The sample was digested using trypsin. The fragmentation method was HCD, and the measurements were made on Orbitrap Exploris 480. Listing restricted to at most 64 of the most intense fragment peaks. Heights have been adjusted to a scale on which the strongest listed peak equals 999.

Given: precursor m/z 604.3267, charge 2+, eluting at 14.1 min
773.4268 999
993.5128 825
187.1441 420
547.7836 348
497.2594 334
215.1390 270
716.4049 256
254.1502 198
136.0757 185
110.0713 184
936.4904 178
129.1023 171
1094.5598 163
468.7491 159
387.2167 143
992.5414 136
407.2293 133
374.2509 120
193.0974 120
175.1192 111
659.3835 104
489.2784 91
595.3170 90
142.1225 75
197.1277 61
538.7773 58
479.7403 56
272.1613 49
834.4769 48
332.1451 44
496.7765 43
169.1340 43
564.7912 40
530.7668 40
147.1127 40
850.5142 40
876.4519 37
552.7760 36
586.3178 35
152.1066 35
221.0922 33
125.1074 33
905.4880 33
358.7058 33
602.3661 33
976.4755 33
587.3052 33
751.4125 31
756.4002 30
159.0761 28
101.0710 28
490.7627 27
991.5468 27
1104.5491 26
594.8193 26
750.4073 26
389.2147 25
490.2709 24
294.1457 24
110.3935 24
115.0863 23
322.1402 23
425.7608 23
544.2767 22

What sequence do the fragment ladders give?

At charge 2+, a precursor m/z of 604.3267 gives a neutral mass of 1206.639 Da.

y series, C-terminal residue first, counted from water plus a proton (19.018):
y1 175.1192: +156.1014 = R
y3 374.2509: +199.1317 = a gap that could be A + K
y4 489.2784: +115.0275 = D
y5 602.3661: +113.0877 = L/I
y6 659.3835: +57.0174 = G
y7 716.4049: +57.0214 = G
y8 773.4268: +57.0219 = G
y9 936.4904: +163.0636 = Y
y10 993.5128: +57.0224 = G
y11 1094.5598: +101.0470 = T
The last y ion falls 113.09 short of MH+, which corresponds to L/I

Take a proton (1.007) as the start and read the b series from the N-terminus:
b2 215.1390: +214.1317 = a gap that could be L/I + T
b3 272.1613: +57.0223 = G

Putting the steps together: LTGYGGGLD<gap 199.1317>R. This is not a full sequence. L stands for leucine or isoleucine, which have the same mass.

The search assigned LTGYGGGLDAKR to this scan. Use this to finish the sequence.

Gap 199.1317 -> AK (199.132)
The whole peptide comes to 1206.636 Da, against 1206.639 measured.

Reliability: confident
Peak annotations: {"immonium Y": 136.0757, "internal TG": 159.0761, "y_1+": 175.1192, "a_2+": 187.1441, "internal GY-CO": 193.0974, "b_2-H2O+": 197.1277, "b_2+": 215.1390, "internal GY": 221.0922, "b_3-H2O+": 254.1502, "b_3+": 272.1613, "internal TGY": 322.1402, "y_7++": 358.7058, "y_3+": 374.2509, "y_8++": 387.2167, "y_9++": 468.7491, "y_4+": 489.2784, "y_10++": 497.2594, "y_11-H2O++": 538.7773, "y_11++": 547.7836, "prec-H2O++": 595.3170, "y_5+": 602.3661, "y_6+": 659.3835, "y_7+": 716.4049, "y_8-NH3+": 756.4002, "y_8+": 773.4268, "y_9+": 936.4904, "y_10+": 993.5128, "y_11+": 1094.5598}